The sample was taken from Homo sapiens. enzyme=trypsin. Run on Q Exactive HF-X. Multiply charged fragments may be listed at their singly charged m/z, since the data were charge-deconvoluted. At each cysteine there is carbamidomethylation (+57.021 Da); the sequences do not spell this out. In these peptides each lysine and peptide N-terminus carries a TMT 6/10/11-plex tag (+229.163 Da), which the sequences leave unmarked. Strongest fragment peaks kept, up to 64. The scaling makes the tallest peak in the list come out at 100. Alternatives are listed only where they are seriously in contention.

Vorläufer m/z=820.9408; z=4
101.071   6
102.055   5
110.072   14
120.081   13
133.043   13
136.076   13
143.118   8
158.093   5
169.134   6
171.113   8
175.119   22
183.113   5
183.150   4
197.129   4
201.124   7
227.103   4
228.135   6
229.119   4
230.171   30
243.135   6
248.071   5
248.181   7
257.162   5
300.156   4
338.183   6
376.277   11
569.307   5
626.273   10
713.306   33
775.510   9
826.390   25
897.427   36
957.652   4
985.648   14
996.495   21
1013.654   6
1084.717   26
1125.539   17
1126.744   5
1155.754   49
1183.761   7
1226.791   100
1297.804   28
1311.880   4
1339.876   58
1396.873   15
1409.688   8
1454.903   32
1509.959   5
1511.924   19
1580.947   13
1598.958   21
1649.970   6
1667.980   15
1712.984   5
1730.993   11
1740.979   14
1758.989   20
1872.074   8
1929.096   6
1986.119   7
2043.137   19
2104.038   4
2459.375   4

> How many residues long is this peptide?
Peptide length = 27 residues.

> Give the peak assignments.
175.119 (y1); 338.183 (y2); 626.273 (y4); 713.306 (y5); 826.390 (y6); 897.427 (y7); 996.495 (y8); 1125.539 (y9); 1409.688 (y13); 775.510 (b3); 985.648 (b5); 1084.717 (b6); 1155.754 (b7); 1226.791 (b8); 1339.876 (b9); 1454.903 (b10); 1511.924 (b11); 1598.958 (b12); 1758.989 (b13); 1872.074 (b14); 1929.096 (b15); 1986.119 (b16); 2043.137 (b17); 158.093 (y1-NH3); 1580.947 (b12-H2O); 1740.979 (b13-H2O); 957.652 (a5); 1311.880 (a9); 1730.993 (a13); 143.118 (VA-CO internal); 171.113 (VA internal); 183.113 (IS-H2O internal); 201.124 (IS internal); 228.135 (LGG internal); 229.119 (IN[Deamidated] internal); 243.135 (LE internal); 248.071 (SC internal); 300.156 (AIN[Deamidated] internal); 101.071 (Q immonium); 102.055 (E immonium); 133.043 (C(cam) immonium); 136.076 (Y immonium); 230.171 (cleaved tag)

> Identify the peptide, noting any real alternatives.
STKPIVAAIN[Deamidated]GSCLGGGLEVAISCQYR (highly likely)

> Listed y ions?
y1, y2, y4, y5, y6, y7, y8, y9 and y13.